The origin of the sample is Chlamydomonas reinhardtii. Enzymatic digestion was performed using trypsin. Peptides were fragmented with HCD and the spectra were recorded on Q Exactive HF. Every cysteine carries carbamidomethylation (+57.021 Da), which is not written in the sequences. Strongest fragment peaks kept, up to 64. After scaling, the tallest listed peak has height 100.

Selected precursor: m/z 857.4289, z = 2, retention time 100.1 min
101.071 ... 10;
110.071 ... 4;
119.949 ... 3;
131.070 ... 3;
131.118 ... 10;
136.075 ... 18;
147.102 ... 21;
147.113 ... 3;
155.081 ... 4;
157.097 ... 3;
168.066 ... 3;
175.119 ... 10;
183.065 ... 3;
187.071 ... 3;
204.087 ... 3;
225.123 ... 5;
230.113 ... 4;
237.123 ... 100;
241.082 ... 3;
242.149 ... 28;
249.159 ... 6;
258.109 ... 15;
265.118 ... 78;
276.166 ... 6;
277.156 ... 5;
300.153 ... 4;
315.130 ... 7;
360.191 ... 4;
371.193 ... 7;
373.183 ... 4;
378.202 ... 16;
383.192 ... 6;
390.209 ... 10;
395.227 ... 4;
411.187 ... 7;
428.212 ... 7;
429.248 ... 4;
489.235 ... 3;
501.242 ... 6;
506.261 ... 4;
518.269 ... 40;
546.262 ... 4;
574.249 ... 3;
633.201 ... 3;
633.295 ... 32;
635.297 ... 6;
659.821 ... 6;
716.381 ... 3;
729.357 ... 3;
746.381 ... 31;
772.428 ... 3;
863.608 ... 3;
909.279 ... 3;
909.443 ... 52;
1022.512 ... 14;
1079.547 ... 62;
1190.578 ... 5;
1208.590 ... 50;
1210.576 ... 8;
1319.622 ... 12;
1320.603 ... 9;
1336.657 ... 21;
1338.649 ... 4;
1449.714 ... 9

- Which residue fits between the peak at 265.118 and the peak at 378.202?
  The match is leucine or isoleucine (L/I): gap 113.084, residue mass 113.084.

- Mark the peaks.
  {"y1+ +R": 175.119, "y2+ +T": 276.166, "y3+ +N": 390.209, "y4+ +Q": 518.269, "y5+ +D": 633.295, "y6+ +L": 746.381, "y7+ +Y": 909.443, "y9+ +GL": 1079.547, "y10+ +E": 1208.590, "y11+ +Q": 1336.657, "b2+ +TY": 265.118, "b3+ +L": 378.202, "b4+ +Q": 506.261, "b5+ +E": 635.297, "y3-NH3+": 373.183, "y4-NH3+": 501.242, "y6-NH3+": 729.357, "y10-H2O+": 1190.578, "y11-NH3+": 1319.622, "y11-H2O++": 659.821, "b3-H2O+": 360.191, "b4-NH3+": 489.235, "a2+": 237.123, "int. EG": 187.071, "int. QE-CO": 230.113, "int. LQ": 242.149, "int. YL-CO": 249.159, "int. QE": 258.109, "int. YL": 277.156, "int. EGL": 300.153, "int. QEG": 315.130, "int. LQE": 371.193, "int. LQEG": 428.212, "imm. Q": 101.071, "imm. Y": 136.075}

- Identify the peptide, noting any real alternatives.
  #1 TYLQEGLYLDQNTR	near certain

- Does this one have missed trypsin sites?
  It has none.